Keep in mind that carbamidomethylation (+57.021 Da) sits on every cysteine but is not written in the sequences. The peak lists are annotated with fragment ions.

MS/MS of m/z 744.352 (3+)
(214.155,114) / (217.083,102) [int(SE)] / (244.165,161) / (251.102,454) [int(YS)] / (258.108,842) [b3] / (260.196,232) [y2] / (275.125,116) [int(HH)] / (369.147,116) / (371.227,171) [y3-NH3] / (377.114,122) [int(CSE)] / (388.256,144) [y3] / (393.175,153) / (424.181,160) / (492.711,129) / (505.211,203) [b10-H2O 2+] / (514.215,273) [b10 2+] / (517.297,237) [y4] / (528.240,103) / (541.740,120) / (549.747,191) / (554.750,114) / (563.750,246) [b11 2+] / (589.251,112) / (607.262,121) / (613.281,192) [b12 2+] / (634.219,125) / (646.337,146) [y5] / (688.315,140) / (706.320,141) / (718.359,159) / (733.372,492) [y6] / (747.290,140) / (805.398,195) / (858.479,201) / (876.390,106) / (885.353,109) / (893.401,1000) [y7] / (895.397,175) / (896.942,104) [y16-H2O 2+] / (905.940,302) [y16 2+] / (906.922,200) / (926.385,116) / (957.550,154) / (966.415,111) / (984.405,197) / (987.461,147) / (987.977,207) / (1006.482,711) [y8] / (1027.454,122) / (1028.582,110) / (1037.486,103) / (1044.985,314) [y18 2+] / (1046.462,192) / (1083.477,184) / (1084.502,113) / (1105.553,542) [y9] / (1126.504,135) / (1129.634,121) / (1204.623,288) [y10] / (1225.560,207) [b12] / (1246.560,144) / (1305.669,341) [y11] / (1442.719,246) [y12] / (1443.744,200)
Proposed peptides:
#1 AADYSGSHHTVVICSEEQLK [99%]
Chemical formula: C94H147N27O34S
Calculated monoisotopic mass: 2230.0324 Da
Neutral mass: 2230.034 Da
Stretches of unproven order: S5-H8, L19-K20

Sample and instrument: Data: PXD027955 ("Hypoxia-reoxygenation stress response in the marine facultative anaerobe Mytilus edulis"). Material from Mytilus edulis was analysed. Experimental condition: material: digestive gland mitochondria; extract: phosphoprotein enrichment; treatment: normoxic control. Proteins were digested with trypsin. Run on Q Exactive.